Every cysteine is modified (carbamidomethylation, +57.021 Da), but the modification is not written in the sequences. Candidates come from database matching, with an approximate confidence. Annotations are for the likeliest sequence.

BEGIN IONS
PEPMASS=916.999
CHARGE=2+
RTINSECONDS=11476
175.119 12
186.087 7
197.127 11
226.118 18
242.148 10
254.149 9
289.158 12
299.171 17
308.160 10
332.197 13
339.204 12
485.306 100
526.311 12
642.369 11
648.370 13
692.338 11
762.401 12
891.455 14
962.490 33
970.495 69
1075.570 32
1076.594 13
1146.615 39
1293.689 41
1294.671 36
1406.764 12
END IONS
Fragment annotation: 186.09 (GQ internal), 226.12 (PQ internal), 242.15 (b3+), 299.17 (b4+), 332.20 (LFA internal), 339.20 (PQL internal), 485.31 (y4+), 648.37 (y5+), 891.46 (y7+), 962.49 (y8+), 1075.57 (y9+), 1146.62 (y10+), 1293.69 (y11+), 1406.76 (y12+)
Best candidate: AGLGQLFALAENYPQLK, 0.99
Modifications: none | Molecular formula: C85H133N21O24 | Calculated monoisotopic mass: 1831.9832 Da | Matched intensity: 62% | Backbone bonds with an ion: 10 of 16 | Protein: LemA family protein (PA4369, Q9HW33) | Location: 100-116 | Protein's organism: Pseudomonas aeruginosa | Observed mass: 1831.983 Da

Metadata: Source organism: Pseudomonas aeruginosa PAO1. Experimental condition: material: cells; medium: M9 minimal medium; time: 16 h (mid-log phase). Peptides were produced with trypsin as the protease. The instrument was Q Exactive.